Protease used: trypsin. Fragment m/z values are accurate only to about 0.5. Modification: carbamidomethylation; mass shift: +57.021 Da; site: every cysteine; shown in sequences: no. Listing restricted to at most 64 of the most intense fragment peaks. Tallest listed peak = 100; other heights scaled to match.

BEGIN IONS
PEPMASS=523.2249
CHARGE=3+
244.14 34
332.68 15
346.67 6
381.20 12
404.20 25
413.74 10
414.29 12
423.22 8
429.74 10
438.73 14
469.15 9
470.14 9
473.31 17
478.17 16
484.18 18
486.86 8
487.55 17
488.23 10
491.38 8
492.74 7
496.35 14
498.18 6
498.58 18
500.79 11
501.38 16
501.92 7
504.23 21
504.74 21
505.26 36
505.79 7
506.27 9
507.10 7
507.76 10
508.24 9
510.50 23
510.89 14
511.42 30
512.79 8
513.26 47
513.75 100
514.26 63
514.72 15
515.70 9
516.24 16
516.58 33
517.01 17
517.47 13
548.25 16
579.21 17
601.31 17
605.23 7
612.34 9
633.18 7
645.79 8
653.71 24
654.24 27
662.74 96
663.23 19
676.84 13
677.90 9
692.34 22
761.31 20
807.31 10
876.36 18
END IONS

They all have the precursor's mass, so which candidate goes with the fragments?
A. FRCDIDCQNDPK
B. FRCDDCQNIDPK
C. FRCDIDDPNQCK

FRCDIDCQNDPK, choice A.

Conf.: almost certain
Assigned peaks:
244.14	y2
346.67	b5++
381.20	y6++
404.20	b6++
438.73	y7++
473.31	y4
484.18	b7++
548.25	b8++
579.21	b4
601.31	y5
605.23	b9++
662.74	b10++
692.34	b5
761.31	y6
807.31	b6
876.36	y7